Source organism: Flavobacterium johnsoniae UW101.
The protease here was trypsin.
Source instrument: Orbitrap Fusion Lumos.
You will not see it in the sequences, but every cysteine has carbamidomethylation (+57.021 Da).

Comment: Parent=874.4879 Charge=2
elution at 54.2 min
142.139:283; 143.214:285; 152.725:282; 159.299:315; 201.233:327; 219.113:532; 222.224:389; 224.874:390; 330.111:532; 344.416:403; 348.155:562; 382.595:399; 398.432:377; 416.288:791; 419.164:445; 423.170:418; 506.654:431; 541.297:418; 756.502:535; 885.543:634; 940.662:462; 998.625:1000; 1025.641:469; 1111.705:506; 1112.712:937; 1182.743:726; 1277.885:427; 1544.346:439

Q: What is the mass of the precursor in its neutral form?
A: M = (m/z − 1.00728) × 2 = 1746.961 Da.

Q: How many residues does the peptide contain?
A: Peptide length = 17 residues.

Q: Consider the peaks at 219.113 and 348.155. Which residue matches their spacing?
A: The gap equals 129.042 and corresponds to glutamate (E), which has a residue mass of 129.043.

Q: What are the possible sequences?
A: FAEM[+15.9949]AALIEGVLAAVVK
Conf.: 0.99

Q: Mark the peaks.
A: y4 416.288, y8 756.502, y9 885.543, y10 998.625, y11 1111.705, y12 1182.743, b2 219.113, b3 348.155

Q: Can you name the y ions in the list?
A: y4, y8, y9, y10, y11 and y12.

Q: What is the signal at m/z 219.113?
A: The annotation at m/z 219.113 is b2, which stands for the first 2 residues (FA), charge 1+.

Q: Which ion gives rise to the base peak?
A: m/z 998.625: y10, the last 10 residues (IEGVLAAVVK), charge 1+.